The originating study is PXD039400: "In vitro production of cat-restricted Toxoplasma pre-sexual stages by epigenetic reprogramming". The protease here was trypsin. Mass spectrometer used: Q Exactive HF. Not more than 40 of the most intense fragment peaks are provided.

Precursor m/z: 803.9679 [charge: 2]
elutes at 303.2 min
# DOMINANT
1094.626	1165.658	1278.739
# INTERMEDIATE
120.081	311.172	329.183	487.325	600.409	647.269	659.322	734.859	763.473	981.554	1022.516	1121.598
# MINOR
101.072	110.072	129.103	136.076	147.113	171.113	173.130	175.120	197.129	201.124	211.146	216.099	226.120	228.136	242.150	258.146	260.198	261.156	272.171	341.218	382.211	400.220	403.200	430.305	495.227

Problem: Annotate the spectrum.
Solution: 147.113: y1 +K, 260.198: y2 +L, 430.305: y4 +GL, 487.325: y5 +G, 600.409: y6 +I, 763.473: y7 +Y, 981.554: y8 +W[+31.9898], 1094.626: y9 +L, 1165.658: y10 +A, 1278.739: y11 +L, 201.124: b2 +LS, 329.183: b3 +Q, 129.103: y1-H2O, 311.172: b3-H2O, 173.130: a2, 171.113: IG internal, 216.099: SQ internal, 228.136: IGG internal, 242.150: QL internal, 341.218: IGGL internal, 400.220: SQLA internal, 403.200: ALW[+31.9898] internal, 495.227: LW[+31.9898]Y internal, 101.072: Imm-Q, 136.076: Imm-Y

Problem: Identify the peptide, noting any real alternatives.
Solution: LSQLALW[+31.9898]YIGGLLK
Confidence in the match: 0.90

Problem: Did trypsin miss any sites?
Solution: Zero.